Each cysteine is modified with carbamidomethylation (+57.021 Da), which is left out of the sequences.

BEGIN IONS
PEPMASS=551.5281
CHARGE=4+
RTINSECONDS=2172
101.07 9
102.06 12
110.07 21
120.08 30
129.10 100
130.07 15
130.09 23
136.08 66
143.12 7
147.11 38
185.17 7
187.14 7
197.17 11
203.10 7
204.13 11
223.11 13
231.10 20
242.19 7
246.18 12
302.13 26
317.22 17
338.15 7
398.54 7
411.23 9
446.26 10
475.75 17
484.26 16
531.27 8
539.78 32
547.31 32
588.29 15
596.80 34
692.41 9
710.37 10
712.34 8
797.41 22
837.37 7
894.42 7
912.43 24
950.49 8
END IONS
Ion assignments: y_1 +K (147.11); y_2 +V (246.18); y_3 +A (317.22); y_4 +E (446.26); y_5 +T (547.31); y_6 +Y (710.37); y_7 +S (797.41); y_8 +D (912.43); b_2 +KL (242.19); b_6 (692.41); b_7++ +E (411.23); b_8 +E (950.49); b_8++ (475.75); b_9++ +Q (539.78); b_10++ +N (596.80); y_1-H2O (129.10); y_1-NH3 (130.09); y_8-H2O (894.42); b_9-NH3++ (531.27); b_10-NH3++ (588.29); int. TE-CO (203.10); int. TE (231.10); int. VDS (302.13); int. EAH (338.15); Q immonium (101.07); E immonium (102.06); H immonium (110.07); Y immonium (136.08)
Potential peptides:
* KLLEAHEEQNVDSYTEAVK: 99%
Mods: none
Chemical formula: C95H151N25O35
Monoisotopic mass: 2202.0804 Da
Intensity explained: 81%
Bond coverage: 14 of 18
From protein: Alpha-soluble NSF attachment protein (Napa, Q9DB05)
Residues: 246-264
Stretches of unproven order: K1-L2, L3-H6

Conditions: Sample source (organism): Mus musculus. Conditions of this sample: fraction: SAX fraction pH 3. The enzyme used for digestion was trypsin. Peptide fragmentation: HCD.